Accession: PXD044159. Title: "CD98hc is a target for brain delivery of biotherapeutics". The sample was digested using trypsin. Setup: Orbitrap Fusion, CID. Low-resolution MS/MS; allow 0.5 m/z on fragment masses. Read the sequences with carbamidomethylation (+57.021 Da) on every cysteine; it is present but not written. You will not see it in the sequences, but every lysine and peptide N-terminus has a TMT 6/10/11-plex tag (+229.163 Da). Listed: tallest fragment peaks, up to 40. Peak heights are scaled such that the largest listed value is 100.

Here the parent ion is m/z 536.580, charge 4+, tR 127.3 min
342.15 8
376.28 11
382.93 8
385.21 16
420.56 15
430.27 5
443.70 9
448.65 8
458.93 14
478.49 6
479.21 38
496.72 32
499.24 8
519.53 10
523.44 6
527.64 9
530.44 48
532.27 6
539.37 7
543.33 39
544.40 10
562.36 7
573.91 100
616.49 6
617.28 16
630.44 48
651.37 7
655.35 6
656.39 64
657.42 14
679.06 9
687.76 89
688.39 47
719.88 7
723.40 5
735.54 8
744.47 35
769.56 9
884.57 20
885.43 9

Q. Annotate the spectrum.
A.
y1	376.28
y8^3	420.56
b2	430.27
y9^3	458.93
y10^3	496.72
b7^2	499.24
y6^2	530.44
b3	543.33
b3 iso1	544.40
y7^2	573.91
y8^2	630.44
b4	656.39
b4 iso1	657.42
y9-18^2	679.06
y9^2	687.76
y10-18^2	735.54
y10^2	744.47
b5	769.56
b6 or b13^2	884.57

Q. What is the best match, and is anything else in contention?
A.
#1 SLILLDLSYNHLRK: 99%

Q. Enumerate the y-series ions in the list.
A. y1, y6, y7, y8, y9 and y10.

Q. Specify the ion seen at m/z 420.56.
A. Ion y8^3 is the peak at m/z 420.56: the last 8 residues (LSYNHLRK), charge 3+.

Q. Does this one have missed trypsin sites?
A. Cleavage was missed after R13, for a total of 1.

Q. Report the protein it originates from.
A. Fibromodulin (FMOD, Q06828), residues 224 to 237.